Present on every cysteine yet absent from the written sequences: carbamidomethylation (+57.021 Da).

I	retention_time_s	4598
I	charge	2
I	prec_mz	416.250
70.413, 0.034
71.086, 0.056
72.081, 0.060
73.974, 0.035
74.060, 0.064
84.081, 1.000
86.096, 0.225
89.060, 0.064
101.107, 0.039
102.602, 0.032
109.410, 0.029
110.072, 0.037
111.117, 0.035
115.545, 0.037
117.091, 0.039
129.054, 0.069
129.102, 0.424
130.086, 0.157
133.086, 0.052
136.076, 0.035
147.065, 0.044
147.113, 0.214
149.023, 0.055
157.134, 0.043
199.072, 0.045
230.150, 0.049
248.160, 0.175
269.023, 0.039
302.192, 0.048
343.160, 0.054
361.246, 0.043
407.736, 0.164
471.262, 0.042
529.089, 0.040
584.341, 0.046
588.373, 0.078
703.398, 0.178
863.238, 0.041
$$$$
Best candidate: KN[Deamidated]GGIITK
Certainty: 0.99
Other candidates: none
Mods: deamidation on N2; Elemental formula: C36H66N10O12; Monoisotopic mass: 830.4862 Da; Bonds covered: 5 of 7; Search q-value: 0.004; Order not shown by the fragments: G3-I5
Annotated peaks:
y1 147.113
y2 248.160
y3 361.246
y6 588.373
y7 703.398
b5 471.262
b6 584.341
y1-H2O 129.102
y1-NH3 130.086
y2-H2O 230.150
a1 101.107
precursor-NH3(2+) 407.736
internal N[Deamidated]GGI 343.160
T immonium 74.060
K-NH3 immonium 84.081
L/I immonium 86.096

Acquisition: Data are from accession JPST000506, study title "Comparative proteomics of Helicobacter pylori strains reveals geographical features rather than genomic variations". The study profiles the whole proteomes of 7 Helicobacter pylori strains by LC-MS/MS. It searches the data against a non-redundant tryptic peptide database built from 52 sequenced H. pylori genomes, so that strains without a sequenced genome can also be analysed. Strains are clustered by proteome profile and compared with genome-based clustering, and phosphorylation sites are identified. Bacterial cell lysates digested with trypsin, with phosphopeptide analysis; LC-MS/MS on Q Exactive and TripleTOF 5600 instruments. Sample conditions: organism: Helicobacter pylori. The protein sample was treated with trypsin for digestion.